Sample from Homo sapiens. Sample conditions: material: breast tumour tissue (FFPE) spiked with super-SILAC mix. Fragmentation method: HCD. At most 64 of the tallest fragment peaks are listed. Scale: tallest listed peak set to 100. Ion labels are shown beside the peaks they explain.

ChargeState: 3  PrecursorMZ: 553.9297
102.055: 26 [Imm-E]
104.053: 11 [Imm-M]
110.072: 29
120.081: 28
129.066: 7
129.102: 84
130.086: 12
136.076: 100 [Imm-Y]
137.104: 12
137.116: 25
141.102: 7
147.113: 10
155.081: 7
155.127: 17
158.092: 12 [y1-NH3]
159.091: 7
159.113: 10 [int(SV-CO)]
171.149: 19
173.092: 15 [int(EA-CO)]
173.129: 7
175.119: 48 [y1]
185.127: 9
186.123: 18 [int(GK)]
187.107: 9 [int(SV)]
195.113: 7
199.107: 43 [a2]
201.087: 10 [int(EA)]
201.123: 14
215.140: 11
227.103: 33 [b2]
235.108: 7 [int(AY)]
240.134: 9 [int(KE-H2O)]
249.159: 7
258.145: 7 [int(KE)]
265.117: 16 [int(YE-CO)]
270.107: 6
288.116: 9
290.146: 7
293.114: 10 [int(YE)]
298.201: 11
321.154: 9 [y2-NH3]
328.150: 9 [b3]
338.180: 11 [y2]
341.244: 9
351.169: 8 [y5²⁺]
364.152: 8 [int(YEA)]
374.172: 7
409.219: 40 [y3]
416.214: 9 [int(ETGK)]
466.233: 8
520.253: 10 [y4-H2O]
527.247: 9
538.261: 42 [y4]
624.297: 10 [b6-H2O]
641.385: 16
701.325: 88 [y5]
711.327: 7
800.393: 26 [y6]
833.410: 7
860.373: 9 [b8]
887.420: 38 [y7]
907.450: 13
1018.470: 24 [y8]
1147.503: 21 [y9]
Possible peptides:
- PETGKEMSVYEAYR	near certain
Modified residues: none
Elemental formula: C72H110N18O25S
Error: +3.8 ppm
Measured neutral mass: 1658.767 Da
Stretches of unproven order: P1-E2, G4-K5